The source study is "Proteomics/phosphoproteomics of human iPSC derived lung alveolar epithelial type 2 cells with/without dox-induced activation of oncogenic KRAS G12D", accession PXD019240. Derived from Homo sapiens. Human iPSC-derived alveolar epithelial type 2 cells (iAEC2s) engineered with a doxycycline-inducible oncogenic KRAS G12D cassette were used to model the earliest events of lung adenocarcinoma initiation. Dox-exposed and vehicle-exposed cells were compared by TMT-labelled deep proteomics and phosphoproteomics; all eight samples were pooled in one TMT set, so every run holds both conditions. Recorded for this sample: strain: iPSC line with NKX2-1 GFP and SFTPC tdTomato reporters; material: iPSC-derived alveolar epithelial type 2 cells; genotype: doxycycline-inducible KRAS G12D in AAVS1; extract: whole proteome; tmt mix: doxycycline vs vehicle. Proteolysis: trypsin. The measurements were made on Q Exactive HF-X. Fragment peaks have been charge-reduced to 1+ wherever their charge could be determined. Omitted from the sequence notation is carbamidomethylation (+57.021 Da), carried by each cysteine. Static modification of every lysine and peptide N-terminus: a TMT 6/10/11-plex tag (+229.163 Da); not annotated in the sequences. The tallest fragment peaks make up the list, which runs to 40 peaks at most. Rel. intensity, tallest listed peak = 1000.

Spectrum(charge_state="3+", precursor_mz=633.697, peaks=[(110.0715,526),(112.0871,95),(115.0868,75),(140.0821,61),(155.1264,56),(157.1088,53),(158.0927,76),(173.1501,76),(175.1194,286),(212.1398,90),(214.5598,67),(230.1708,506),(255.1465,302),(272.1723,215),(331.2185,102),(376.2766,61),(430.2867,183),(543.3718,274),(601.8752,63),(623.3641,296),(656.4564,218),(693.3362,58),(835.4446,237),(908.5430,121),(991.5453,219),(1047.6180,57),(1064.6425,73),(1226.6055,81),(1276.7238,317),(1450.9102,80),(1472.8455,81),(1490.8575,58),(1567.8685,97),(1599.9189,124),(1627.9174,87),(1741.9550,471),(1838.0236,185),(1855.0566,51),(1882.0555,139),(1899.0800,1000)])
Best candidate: TVIIHDRPDITHPR
How sure: 0.99
PTMs: only the fixed ones; Elemental formula: C81[13C]4H140N25[15N]O23; Explained intensity: 77%; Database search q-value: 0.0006; Source protein: SAFB-like transcription modulator (SLTM, Q9NWH9); Stretches of unproven order: H5-D6, P8-D9, I10-T11
Assigned peaks: p 1899.08; H immonium 110.07; intact tag 230.17; b9 1276.72; y2-NH3 255.15; y5 623.36; y1 175.12; b3 543.37; y7 835.44; y8 991.55; b4 656.46; y2 272.17; b2 430.29; a12 1599.92; b6 908.54; b1 331.22; R-NH3 immonium 112.09; b12 1627.92; b11-H2O 1472.85; y10-NH3 1226.61; y1-NH3 158.09; b7 1064.64; b11 1490.86; b7-NH3 1047.62; y1-H2O 157.11